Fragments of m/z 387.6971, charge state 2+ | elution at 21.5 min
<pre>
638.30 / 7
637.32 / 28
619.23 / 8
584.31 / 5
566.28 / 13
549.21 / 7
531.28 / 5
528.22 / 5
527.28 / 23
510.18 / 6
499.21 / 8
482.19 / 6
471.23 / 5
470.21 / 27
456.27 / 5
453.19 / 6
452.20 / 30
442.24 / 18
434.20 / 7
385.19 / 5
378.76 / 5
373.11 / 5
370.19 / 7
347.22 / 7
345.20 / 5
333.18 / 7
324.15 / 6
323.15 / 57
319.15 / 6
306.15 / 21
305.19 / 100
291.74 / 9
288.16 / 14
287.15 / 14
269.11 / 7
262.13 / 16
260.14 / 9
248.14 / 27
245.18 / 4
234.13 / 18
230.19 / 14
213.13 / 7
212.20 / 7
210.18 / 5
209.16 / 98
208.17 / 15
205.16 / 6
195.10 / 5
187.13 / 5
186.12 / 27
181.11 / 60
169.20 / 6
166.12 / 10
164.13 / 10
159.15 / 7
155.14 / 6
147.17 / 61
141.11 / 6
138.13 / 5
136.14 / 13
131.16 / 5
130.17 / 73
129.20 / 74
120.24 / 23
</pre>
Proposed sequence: HANFGTK 0.99
PTMs: none
Calculated mass: 773.3820 Da
Error: -3.1 ppm
Share of listed intensity explained: 62%
Backbone bonds with an ion: 6 of 6
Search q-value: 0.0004
Protein match: Transferrin receptor protein 1 (TFRC, P02786)
Position in protein: 234-240
Protein's organism: Homo sapiens
Termini: one end was not made by the enzyme
Interpreted peaks:
| m/z | ion |
|---|---|
| 129.20 | y1-H2O |
| 147.17 | y1 |
| 181.11 | a2 |
| 209.16 | b2 |
| 230.19 | y2-H2O |
| 248.14 | y2 |
| 287.15 | y3-H2O |
| 288.16 | y3-NH3 |
| 305.19 | y3 |
| 323.15 | b3 |
| 434.20 | y4-H2O |
| 442.24 | a4 |
| 452.20 | y4 or b4-H2O |
| 470.21 | b4 |
| 471.23 | b4 iso1 |
| 499.21 | a5 |
| 510.18 | b5-NH3 |
| 527.28 | b5 |
| 528.22 | b5 iso1 |
| 566.28 | y5 |
| 637.32 | y6 |
| 638.30 | y6 iso1 |

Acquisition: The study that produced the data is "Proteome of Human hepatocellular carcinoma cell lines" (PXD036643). The sample comes from Homo sapiens. Recorded for this sample: run type: fraction series; strain: HCCLM3; material: cultured cells; health: hepatocellular carcinoma; medium: DMEM with 10% fetal bovine serum; extract: whole-cell lysate tryptic peptides, high-pH reversed-phase fractionated; fraction: 5. The proteins underwent trypsin digestion. Spectra were recorded on Q Exactive HF using HCD fragmentation. The fragment scans are low resolution (about ±0.5 m/z).